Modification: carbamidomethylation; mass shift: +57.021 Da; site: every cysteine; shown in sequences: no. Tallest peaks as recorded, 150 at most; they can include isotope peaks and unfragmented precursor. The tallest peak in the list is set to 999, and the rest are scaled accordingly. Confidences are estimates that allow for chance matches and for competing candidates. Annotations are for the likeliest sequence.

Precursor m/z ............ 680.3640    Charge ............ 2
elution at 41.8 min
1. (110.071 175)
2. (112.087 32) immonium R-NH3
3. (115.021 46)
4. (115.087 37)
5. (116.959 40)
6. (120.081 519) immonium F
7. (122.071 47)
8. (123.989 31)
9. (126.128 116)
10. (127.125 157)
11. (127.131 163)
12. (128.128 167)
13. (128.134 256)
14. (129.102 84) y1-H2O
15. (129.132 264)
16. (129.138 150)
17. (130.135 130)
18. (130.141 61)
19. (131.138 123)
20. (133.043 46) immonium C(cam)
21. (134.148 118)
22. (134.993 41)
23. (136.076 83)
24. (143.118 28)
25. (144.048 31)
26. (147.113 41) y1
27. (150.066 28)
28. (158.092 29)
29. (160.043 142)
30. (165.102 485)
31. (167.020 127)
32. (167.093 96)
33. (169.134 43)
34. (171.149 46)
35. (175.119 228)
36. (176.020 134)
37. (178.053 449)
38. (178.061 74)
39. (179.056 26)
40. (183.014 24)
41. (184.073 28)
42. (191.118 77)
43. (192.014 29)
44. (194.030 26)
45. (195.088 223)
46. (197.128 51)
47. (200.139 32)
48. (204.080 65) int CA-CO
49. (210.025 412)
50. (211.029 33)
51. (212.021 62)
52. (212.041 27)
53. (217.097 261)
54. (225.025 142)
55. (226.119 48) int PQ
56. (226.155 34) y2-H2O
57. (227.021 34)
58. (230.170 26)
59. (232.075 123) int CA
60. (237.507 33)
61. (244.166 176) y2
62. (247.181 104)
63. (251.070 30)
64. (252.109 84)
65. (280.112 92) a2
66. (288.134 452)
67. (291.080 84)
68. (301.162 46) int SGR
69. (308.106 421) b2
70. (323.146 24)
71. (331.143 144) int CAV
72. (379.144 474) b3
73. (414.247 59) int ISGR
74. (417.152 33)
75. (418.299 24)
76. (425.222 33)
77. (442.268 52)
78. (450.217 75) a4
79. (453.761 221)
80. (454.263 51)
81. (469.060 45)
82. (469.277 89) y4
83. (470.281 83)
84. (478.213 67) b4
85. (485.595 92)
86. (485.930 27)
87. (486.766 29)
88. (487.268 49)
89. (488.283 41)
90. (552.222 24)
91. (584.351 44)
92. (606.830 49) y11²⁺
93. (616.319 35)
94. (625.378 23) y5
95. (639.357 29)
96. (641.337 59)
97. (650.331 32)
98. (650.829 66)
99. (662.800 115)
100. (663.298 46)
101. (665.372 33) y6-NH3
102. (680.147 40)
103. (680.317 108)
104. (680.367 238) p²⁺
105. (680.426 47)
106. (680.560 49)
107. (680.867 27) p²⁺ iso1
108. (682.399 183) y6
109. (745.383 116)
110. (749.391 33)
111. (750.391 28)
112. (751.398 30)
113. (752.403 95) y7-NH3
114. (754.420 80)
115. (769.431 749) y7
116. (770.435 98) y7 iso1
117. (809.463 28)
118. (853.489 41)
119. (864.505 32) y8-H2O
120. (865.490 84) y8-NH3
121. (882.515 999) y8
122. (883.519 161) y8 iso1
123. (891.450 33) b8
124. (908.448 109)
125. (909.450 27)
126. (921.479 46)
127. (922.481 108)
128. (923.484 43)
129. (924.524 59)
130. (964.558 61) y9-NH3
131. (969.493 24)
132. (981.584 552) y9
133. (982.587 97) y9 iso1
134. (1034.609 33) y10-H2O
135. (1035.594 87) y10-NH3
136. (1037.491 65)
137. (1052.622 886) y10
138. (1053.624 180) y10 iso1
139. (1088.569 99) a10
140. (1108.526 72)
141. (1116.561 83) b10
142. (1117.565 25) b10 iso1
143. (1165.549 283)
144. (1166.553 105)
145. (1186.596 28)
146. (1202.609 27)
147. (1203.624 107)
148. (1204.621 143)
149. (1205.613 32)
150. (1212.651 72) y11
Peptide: FCAVISGRPQPK - 0.99
Mods: only the fixed ones
Elemental formula: C60H98N18O16S
Calculated mass: 1358.7129 Da
Precursor error: +0.4 ppm
Taxon: Mus musculus
Order not shown by the fragments: P9-Q10

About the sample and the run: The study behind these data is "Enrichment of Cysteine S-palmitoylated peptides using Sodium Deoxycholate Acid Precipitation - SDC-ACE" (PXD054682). The study covers Acyrthosiphon pisum and Mus musculus. Recorded for this sample: material: tissue membrane protein fraction (pooled TMT mix of six tissues); tmt channels: kidney, heart, brain, liver, brown adipose tissue, white adipose tissue (2 replicates each), tissue mixture; extract: SDC-ACE enriched de-palmitoylated peptides; method: TMTpro labelling, high pH RP fractionation, Orbitrap Exploris 480, HCD; fraction: high pH fraction 01. The protease here was trypsin. The fragments were produced by HCD.